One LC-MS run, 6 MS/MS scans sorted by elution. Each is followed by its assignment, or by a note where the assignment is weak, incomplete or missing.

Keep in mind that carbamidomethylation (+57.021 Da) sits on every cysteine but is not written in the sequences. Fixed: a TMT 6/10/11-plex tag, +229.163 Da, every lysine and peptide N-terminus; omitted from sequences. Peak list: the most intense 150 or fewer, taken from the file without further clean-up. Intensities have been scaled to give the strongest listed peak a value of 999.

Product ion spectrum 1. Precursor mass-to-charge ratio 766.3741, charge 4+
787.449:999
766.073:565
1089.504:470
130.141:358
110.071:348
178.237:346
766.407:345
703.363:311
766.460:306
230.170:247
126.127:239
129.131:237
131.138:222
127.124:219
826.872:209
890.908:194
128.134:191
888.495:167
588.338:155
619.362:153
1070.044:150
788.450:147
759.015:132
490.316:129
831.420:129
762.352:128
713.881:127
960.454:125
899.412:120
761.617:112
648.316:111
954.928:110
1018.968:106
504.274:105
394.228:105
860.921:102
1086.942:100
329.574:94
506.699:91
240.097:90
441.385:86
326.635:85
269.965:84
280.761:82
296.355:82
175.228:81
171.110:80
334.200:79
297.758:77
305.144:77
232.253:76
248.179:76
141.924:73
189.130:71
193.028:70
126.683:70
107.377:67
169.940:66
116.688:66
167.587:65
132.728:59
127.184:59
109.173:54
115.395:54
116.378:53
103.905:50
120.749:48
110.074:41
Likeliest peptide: MQVDQEEPHAEEQQQHTPAENK picked at isotope +1
ID confidence: high
Matched peaks: 490.316 = y2 +NK; 619.362 = y3 +E; 787.449 = y5 +PA; 394.228 = y5 2+; 888.495 = y6 +T; 588.338 = b3 +MQV; 703.363 = b4 +D; 831.420 = b5 +Q; 960.454 = b6 +E; 1089.504 = b7 +E; 762.352 = b11 2+; 826.872 = b12 2+ +E; 890.908 = b13 2+ +Q; 954.928 = b14 2+ +Q; 1018.968 = b15 2+ +Q; 759.015 = b17 3+ +HT; 504.274 = y7-H2O 2+; 860.921 = y13-H2O 2+; 761.617 = parent-H2O 4+; 110.071 = immonium H; 230.170 = tag ion; 126.127 = tag reporter; 127.124 = tag reporter; 128.134 = tag reporter; 129.131 = tag reporter; 130.141 = tag reporter; 131.138 = tag reporter; 788.450 = y5 iso1

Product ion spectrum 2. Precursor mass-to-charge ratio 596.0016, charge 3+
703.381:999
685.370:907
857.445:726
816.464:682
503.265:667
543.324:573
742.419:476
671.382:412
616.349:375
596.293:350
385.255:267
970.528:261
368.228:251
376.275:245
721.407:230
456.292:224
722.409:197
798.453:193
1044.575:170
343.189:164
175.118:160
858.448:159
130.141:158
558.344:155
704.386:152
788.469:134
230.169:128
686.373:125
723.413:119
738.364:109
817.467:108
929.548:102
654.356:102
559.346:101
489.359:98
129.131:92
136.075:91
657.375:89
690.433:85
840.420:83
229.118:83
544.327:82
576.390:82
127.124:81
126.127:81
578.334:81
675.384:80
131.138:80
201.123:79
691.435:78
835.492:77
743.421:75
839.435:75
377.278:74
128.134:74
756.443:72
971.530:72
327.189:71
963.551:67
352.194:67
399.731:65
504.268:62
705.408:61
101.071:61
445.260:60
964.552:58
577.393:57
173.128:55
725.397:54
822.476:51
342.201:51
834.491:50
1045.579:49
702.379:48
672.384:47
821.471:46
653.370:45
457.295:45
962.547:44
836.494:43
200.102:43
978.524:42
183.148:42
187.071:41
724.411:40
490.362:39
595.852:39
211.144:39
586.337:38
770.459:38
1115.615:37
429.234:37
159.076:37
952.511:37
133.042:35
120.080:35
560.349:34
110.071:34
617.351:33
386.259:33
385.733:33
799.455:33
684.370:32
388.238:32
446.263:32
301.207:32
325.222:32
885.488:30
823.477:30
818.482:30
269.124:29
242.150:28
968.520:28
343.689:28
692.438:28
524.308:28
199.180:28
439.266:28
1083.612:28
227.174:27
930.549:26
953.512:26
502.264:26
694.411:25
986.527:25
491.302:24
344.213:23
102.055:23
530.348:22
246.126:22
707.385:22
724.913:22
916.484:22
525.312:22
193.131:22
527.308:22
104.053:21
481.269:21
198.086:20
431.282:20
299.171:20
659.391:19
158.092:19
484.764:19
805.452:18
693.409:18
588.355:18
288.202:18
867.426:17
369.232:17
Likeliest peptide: ASDISLLDAQSAPLR
ID confidence: high
Matched peaks: 175.118 = y1 +R; 288.202 = y2 +L; 385.255 = y3 +P; 193.131 = y3 2+; 456.292 = y4 +A; 543.324 = y5 +S; 671.382 = y6 +Q; 742.419 = y7 +A; 857.445 = y8 +D; 970.528 = y9 +L; 1083.612 = y10 +L; 301.207 = b1 +A; 388.238 = b2 +S; 503.265 = b3 +D; 616.349 = b4 +I; 703.381 = b5 +S; 816.464 = b6 +L; 929.548 = b7 +L; 1044.575 = b8 +D; 1115.615 = b9 +A; 158.092 = y1-NH3; 368.228 = y3-NH3; 439.266 = y4-NH3; 653.370 = y6-H2O; 654.356 = y6-NH3; 327.189 = y6-H2O 2+; 725.397 = y7-NH3; 839.435 = y8-H2O; 840.420 = y8-NH3; 952.511 = y9-H2O; 685.370 = b5-H2O; 798.453 = b6-H2O; 588.355 = a4; 675.384 = a5; 788.469 = a6; 159.076 = internal SA; 173.128 = internal IS-CO; 183.148 = internal PL-CO; 187.071 = internal DA; 199.180 = internal LL-CO; 200.102 = internal AQ; 201.123 = internal IS; 211.144 = internal PL; 227.174 = internal LL; 229.118 = internal DI; 342.201 = internal LLD; 429.234 = internal DISL; 101.071 = immonium Q; 230.169 = tag ion; 126.127 = tag reporter; 127.124 = tag reporter; 128.134 = tag reporter; 129.131 = tag reporter; 130.141 = tag reporter; 131.138 = tag reporter; 369.232 = y3-NH3 iso1; 386.259 = y3 iso1; 457.295 = y4 iso1; 504.268 = b3 iso1; 544.327 = y5 iso1; 617.351 = b4 iso1; 672.384 = y6 iso1; 686.373 = b5-H2O iso1; 704.386 = b5 iso1; 743.421 = y7 iso1; 799.455 = b6-H2O iso1; 817.467 = b6 iso1; 858.448 = y8 iso1; 930.549 = b7 iso1; 953.512 = y9-H2O iso1; 971.530 = y9 iso1; 1045.579 = b8 iso1

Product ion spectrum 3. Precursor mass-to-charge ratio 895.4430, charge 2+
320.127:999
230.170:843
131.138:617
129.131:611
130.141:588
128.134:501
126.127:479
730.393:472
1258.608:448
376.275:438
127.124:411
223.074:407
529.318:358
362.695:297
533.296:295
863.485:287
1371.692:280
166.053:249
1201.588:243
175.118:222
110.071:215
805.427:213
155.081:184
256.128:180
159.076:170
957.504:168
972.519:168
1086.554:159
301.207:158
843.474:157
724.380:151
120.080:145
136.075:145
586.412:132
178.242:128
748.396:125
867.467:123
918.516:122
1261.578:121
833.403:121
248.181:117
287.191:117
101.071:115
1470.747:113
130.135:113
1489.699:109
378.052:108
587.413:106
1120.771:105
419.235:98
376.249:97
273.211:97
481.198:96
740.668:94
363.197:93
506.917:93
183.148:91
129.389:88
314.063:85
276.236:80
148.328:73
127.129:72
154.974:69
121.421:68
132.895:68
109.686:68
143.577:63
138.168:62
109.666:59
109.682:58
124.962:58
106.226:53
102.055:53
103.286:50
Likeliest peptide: GNLTDLENN(+0.98)GIVPGM(+15.99)
ID confidence: high
Matched peaks: 166.053 = y1 +M(+15.99); 223.074 = y2 +G; 320.127 = y3 +P; 287.191 = b1 +G; 730.393 = b5; 843.474 = b6 +L; 972.519 = b7 +E; 1086.554 = b8 +N; 1201.588 = b9 +N(+0.98); 1258.608 = b10 +G; 1371.692 = b11 +I; 1470.747 = b12 +V; 159.076 = y2-CH4SO; 256.128 = y3-CH4SO; 102.055 = immonium E; 230.170 = tag ion; 126.127 = tag reporter; 127.124 = tag reporter; 127.129 = tag reporter; 128.134 = tag reporter; 129.131 = tag reporter; 130.135 = tag reporter; 130.141 = tag reporter; 131.138 = tag reporter

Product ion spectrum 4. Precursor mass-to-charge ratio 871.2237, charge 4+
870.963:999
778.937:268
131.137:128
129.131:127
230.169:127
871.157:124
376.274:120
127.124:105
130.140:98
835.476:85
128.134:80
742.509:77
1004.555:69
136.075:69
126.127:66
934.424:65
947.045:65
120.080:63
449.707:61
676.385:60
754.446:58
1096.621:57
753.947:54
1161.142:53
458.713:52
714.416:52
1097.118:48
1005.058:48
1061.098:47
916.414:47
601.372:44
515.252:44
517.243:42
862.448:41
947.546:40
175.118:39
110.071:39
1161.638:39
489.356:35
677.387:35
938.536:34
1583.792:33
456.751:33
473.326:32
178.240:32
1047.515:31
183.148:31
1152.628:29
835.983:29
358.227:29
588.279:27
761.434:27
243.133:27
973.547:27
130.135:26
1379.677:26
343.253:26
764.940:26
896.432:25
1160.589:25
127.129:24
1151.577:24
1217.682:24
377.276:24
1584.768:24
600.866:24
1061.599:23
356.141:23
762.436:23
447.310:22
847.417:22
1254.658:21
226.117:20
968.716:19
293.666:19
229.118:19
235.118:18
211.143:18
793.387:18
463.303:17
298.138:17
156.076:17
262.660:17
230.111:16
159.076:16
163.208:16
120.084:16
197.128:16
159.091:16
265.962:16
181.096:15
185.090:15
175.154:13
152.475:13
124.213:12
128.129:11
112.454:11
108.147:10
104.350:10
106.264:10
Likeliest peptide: GMLENCILLSLFAKEYLHHM(+15.99)TEK picked at isotope +1
ID confidence: low
Matched peaks: 376.274 = y1 +K; 1004.555 = y12 2+; 1061.098 = y13 2+ +L; 1161.142 = y15 2+ +LS; 1217.682 = y16 2+ +L; 934.424 = b6; 1047.515 = b7 +I; 1160.589 = b8 +L; 1152.628 = y15-NH3 2+; 916.414 = b6-H2O; 110.071 = immonium H; 120.080 = immonium F; 136.075 = immonium Y; 230.169 = tag ion; 126.127 = tag reporter; 127.124 = tag reporter; 127.129 = tag reporter; 128.129 = tag reporter; 128.134 = tag reporter; 129.131 = tag reporter; 130.135 = tag reporter; 130.140 = tag reporter; 131.137 = tag reporter; 377.276 = y1 iso1; 1005.058 = y12 2+ iso1; 1061.599 = y13 2+ iso1; 1161.638 = y15 2+ iso1

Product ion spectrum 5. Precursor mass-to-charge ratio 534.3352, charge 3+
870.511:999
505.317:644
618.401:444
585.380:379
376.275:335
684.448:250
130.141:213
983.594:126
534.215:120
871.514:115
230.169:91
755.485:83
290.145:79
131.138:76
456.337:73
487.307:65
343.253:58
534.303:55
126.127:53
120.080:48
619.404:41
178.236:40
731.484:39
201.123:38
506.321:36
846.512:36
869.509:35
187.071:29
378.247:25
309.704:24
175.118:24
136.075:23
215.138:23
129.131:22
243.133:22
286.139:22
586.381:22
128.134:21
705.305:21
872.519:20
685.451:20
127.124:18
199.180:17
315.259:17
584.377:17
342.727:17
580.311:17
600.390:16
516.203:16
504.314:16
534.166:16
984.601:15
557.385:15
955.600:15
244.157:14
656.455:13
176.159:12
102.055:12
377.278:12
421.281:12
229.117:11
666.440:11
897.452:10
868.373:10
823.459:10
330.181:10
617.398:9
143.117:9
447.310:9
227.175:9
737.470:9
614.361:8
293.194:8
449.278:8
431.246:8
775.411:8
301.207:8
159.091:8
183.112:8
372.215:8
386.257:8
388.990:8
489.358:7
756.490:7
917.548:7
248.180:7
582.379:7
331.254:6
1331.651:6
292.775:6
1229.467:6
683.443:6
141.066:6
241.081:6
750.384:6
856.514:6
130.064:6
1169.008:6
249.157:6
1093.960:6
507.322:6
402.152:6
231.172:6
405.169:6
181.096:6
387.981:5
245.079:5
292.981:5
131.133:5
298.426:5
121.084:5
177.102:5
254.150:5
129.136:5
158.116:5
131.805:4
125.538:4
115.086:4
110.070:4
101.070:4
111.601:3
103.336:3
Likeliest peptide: LLEVADILEK
ID confidence: high
Matched peaks: 376.275 = y1 +K; 505.317 = y2 +E; 618.401 = y3 +L; 309.704 = y3 2+; 731.484 = y4 +I; 846.512 = y5 +D; 917.548 = y6 +A; 343.253 = b1 +L; 456.337 = b2 +L; 585.380 = b3 +E; 684.448 = b4 +V; 755.485 = b5 +A; 870.511 = b6 +D; 983.594 = b7 +I; 487.307 = y2-H2O; 244.157 = y2-H2O 2+; 600.390 = y3-H2O; 666.440 = b4-H2O; 737.470 = b5-H2O; 315.259 = a1; 557.385 = a3; 656.455 = a4; 955.600 = a7; 187.071 = internal AD; 199.180 = internal IL-CO; 201.123 = internal EV-CO; 215.138 = internal LE-CO; 227.175 = internal IL; 229.117 = internal EV; 243.133 = internal LE; 286.139 = internal VAD; 102.055 = immonium E; 230.169 = tag ion; 126.127 = tag reporter; 127.124 = tag reporter; 128.134 = tag reporter; 129.131 = tag reporter; 129.136 = tag reporter; 130.141 = tag reporter; 131.133 = tag reporter; 131.138 = tag reporter; 231.172 = tag ion iso1; 377.278 = y1 iso1; 506.321 = y2 iso1; 507.322 = y2 iso2; 586.381 = b3 iso1; 619.404 = y3 iso1; 685.451 = b4 iso1; 756.490 = b5 iso1; 871.514 = b6 iso1; 872.519 = b6 iso2; 984.601 = b7 iso1

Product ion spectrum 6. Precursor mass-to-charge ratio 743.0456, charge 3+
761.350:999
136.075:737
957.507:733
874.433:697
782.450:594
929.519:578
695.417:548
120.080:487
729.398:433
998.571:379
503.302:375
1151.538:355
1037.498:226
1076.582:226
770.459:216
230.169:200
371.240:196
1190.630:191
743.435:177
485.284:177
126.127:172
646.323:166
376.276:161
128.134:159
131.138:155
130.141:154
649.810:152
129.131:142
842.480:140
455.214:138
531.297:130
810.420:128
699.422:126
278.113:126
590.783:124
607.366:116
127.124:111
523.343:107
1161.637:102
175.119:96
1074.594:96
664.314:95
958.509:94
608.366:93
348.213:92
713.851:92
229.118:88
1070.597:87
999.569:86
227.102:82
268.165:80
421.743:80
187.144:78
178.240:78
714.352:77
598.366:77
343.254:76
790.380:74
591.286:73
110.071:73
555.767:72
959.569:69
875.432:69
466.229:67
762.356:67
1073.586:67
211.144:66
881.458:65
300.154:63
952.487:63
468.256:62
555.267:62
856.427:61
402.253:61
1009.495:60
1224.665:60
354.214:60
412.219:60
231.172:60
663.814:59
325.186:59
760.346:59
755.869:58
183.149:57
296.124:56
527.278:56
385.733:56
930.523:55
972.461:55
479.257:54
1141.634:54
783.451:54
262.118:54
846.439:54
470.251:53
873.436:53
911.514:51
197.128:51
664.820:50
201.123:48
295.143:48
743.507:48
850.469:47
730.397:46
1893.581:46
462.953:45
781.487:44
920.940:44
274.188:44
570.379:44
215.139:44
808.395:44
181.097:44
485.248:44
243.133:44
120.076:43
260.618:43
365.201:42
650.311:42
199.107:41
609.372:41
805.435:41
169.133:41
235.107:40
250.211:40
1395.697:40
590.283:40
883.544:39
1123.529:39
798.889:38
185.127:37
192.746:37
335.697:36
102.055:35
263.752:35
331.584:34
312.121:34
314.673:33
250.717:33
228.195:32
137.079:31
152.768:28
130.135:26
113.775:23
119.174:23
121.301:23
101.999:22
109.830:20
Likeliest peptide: ATEN(+0.98)DIYNFFSPLNPVR
ID confidence: high
Matched peaks: 175.119 = y1 +R; 274.188 = y2 +V; 371.240 = y3 +P; 485.284 = y4 +N; 598.366 = y5 +L; 695.417 = y6 +P; 348.213 = y6 2+; 782.450 = y7 +S; 929.519 = y8 +F; 1076.582 = y9 +F; 1190.630 = y10 +N; 402.253 = b2 +AT; 531.297 = b3 +E; 646.323 = b4 +N(+0.98); 761.350 = b5 +D; 874.433 = b6 +I; 1037.498 = b7 +Y; 1151.538 = b8 +N; 354.214 = y3-NH3; 468.256 = y4-NH3; 911.514 = y8-H2O; 856.427 = b6-H2O; 503.302 = a3; 846.439 = a6; 1009.495 = a7; 169.133 = internal PV-CO; 183.149 = internal PL-CO; 197.128 = internal PV; 201.123 = internal DI-CO; 211.144 = internal PL; 229.118 = internal DI; 235.107 = internal FS; 262.118 = internal NF; 278.113 = internal YN; 295.143 = internal FF; 325.186 = internal PLN; 412.219 = internal SPLN; 102.055 = immonium E; 120.080 = immonium F; 136.075 = immonium Y; 230.169 = tag ion; 126.127 = tag reporter; 127.124 = tag reporter; 128.134 = tag reporter; 129.131 = tag reporter; 130.135 = tag reporter; 130.141 = tag reporter; 131.138 = tag reporter; 137.079 = immonium Y iso1; 231.172 = tag ion iso1; 762.356 = b5 iso1; 783.451 = y7 iso1; 875.432 = b6 iso1; 930.523 = y8 iso1

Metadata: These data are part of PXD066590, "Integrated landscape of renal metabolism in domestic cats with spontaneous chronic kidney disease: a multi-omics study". Organism: Felis catus. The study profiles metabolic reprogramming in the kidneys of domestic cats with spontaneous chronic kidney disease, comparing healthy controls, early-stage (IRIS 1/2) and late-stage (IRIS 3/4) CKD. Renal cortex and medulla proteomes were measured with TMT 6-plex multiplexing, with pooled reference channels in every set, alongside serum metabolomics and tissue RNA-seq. Experimental condition: material: kidney cortex. Peptides were generated by digestion with trypsin. The mass spectrometer used for acquisition was Orbitrap Fusion Lumos.